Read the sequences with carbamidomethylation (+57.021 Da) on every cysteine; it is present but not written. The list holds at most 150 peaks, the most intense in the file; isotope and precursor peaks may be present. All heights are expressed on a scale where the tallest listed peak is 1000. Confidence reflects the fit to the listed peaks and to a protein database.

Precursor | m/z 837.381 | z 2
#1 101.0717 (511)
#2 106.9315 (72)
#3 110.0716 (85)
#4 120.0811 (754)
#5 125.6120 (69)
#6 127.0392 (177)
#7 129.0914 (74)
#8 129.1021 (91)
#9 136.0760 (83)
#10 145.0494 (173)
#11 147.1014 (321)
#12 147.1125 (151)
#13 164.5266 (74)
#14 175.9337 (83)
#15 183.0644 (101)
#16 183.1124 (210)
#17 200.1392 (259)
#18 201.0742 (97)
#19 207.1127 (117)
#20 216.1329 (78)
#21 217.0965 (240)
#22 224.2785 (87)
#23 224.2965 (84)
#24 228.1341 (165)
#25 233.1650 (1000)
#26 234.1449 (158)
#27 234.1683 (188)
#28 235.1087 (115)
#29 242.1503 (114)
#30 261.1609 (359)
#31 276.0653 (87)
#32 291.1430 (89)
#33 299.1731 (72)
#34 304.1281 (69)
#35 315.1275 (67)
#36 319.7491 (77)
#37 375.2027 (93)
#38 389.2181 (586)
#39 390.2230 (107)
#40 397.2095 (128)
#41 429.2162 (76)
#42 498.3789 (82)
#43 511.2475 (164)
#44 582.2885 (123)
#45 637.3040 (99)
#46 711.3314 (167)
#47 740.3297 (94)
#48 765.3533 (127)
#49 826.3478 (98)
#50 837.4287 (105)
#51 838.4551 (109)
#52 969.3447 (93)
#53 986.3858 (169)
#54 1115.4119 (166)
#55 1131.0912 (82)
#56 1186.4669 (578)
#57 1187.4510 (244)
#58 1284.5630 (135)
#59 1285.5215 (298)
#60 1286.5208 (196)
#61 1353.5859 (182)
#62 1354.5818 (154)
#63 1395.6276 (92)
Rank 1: FIQVAECDEANYSK (almost certain, 99%)
Molecular formula: C72H108N18O26S; Theoretical neutral mass: 1672.7403 Da; Bonds covered: 11 of 13; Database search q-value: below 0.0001; Protein: Uncharacterized protein (CHLRE_02g091900v5, A0A2K3E1D8); Order not fixed by the main ion series: F1-I2, A5-E6
Fragment ions: {"233.1650": "a2", "120.0811": "imm. F", "389.2181": "b3", "1186.4669": "y10", "101.0717": "imm. Q", "261.1609": "b2", "1285.5215": "y11", "200.1392": "int QV-CO", "1286.5208": "y11 M+1", "234.1683": "a2 M+1", "986.3858": "y8", "711.3314": "y6", "228.1341": "int QV", "511.2475": "y4", "234.1449": "y2", "147.1125": "y1", "397.2095": "y3", "582.2885": "y5", "242.1503": "int IQ", "390.2230": "b3 M+1", "826.3478": "y7", "129.1021": "y1-H2O", "276.0653": "int CD", "136.0760": "imm. Y", "216.1329": "y2-H2O", "299.1731": "int QVA", "315.1275": "int EAN"}

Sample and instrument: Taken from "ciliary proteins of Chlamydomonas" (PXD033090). Sample source (organism): Chlamydomonas reinhardtii. Sample details: strain: 21gr (CC-1690, mt+); genotype: wild type; material: cilia. Cleavage enzyme: trypsin. Spectra were recorded on Q Exactive HF using HCD fragmentation.